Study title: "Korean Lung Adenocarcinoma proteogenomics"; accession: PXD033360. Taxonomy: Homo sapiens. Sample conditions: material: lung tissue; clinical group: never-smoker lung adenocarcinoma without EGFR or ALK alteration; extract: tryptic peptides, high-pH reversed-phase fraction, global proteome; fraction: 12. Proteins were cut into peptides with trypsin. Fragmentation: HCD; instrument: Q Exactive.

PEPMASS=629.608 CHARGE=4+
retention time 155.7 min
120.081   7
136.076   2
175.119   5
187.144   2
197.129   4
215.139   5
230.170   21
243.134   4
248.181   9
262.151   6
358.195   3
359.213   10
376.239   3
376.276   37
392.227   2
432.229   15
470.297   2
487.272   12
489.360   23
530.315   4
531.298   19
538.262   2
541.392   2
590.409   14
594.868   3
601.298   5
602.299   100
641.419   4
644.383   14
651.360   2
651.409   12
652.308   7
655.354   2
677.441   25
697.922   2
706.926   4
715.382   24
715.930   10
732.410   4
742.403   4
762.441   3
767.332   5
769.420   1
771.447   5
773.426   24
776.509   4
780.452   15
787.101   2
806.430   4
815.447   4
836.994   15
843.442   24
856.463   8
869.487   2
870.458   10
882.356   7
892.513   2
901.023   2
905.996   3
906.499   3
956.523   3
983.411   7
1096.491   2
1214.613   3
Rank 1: [+229.1629]-EQDLQLEELRQQVSTLK[+229.1629] (prob. 0.99)
Modifications: a TMT 6/10/11-plex tag on the N-terminus and a TMT 6/10/11-plex tag on K17; Chemical formula: C103[13C]8H189N27[15N]2O36; Protein's organism: Homo sapiens; Observed mass: 2514.403 Da
Peak assignments: {"376.276": "y1 +K[+229.1629]", "489.360": "y2 +L", "590.409": "y3 +T", "677.441": "y4 +S", "776.509": "y5 +V", "594.868": "y8^2 +RQQ", "651.409": "y9^2 +L", "715.930": "y10^2 +E", "780.452": "y11^2 +E", "836.994": "y12^2 +L", "901.023": "y13^2 +Q", "359.213": "b1 +[+229.1629]-E", "487.272": "b2 +Q", "602.299": "b3 +D", "715.382": "b4 +L", "843.442": "b5 +Q", "956.523": "b6 +L", "1214.613": "b8 +EE", "742.403": "b10^2 +LR", "806.430": "b11^2 +Q", "870.458": "b12^2 +Q", "706.926": "y10-H2O^2", "771.447": "y11-H2O^2", "892.513": "y13-NH3^2", "815.447": "a5", "187.144": "internal TL-CO", "197.129": "internal TL-H2O", "215.139": "internal TL", "243.134": "internal LE", "230.170": "cleaved tag"}